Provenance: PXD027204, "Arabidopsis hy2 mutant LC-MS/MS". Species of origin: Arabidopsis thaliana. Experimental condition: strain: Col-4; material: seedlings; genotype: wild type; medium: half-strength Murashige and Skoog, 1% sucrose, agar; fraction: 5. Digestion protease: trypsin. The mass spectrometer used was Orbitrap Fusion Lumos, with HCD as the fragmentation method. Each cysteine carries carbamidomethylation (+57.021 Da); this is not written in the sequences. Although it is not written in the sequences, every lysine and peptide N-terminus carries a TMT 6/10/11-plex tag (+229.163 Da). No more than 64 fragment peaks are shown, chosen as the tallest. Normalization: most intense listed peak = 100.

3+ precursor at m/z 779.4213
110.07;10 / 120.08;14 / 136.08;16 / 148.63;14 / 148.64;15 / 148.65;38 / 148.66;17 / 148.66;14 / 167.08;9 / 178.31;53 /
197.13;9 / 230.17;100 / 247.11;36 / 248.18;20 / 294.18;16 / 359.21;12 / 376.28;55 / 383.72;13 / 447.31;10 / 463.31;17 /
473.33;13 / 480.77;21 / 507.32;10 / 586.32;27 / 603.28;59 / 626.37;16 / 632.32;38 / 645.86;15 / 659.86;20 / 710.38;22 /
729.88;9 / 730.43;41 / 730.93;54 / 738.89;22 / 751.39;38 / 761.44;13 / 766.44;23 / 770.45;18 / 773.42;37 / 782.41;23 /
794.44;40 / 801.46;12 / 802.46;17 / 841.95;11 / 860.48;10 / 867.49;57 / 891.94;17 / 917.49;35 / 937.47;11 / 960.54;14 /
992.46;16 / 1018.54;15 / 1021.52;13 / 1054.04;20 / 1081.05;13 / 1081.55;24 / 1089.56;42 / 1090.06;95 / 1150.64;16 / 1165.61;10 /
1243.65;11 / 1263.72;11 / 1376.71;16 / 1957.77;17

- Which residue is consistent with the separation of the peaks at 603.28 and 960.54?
  A residue mass of 357.26, that of lysine (K) with a TMT 6/10/11-plex tag, matches the observed gap of 357.26.

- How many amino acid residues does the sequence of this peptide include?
  Residue count: 14.

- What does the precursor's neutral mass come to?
  2335.242 Da, from (m/z − 1.00728) × 3.

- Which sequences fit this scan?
  EEDKPNFTGSFYSK, 99%

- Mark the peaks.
    120.08 Imm-F
  136.08 Imm-Y
  230.17 cleaved tag
  359.21 b1
  376.28 y1
  463.31 y2
  480.77 b4++
  586.32 b6++
  603.28 b3
  626.37 y3
  659.86 b7++
  710.38 b8++
  729.88 b9-H2O++
  738.89 b9++
  773.42 precursor-H2O+++
  782.41 b10++
  867.49 y11++
  917.49 y6
  937.47 b12++
  960.54 b4
  1018.54 y7
  1165.61 y8
  1376.71 y10